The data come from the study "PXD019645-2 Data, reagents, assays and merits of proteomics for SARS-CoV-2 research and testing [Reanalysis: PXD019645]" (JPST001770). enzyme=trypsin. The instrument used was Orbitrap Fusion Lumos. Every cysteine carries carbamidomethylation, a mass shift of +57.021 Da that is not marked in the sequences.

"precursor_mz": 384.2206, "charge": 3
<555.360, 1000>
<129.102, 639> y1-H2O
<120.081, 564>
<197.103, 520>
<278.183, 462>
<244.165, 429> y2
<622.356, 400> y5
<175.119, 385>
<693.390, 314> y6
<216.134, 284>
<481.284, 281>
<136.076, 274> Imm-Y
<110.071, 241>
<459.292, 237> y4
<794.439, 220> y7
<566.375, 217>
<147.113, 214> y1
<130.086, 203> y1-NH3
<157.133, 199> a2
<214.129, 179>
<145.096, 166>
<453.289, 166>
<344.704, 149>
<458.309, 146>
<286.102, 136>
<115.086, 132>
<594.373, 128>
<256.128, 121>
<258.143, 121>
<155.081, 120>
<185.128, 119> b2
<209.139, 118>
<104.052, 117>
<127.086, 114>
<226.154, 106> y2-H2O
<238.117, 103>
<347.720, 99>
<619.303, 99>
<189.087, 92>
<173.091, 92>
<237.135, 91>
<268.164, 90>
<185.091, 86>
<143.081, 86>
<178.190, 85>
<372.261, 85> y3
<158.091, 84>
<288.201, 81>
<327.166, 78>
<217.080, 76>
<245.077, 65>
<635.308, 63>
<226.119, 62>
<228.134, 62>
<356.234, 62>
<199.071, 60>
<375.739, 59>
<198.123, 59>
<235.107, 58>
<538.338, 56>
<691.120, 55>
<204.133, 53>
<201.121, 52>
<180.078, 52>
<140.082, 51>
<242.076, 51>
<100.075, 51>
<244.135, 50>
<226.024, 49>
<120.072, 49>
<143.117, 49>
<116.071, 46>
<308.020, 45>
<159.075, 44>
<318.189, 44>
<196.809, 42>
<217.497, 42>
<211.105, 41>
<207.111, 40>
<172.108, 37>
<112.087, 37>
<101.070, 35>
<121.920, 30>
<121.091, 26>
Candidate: IAATTAYSKPK
Confidence in the match: near certain
Runners-up: none
PTMs: none
Chemical formula: C52H87N13O16
Calculated monoisotopic mass: 1149.6394 Da
Cleavages seen: 8 of 10
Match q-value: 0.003
Precursor neutral mass: 1149.640 Da
Residues whose order the peaks leave open: I1-A2, A3-T4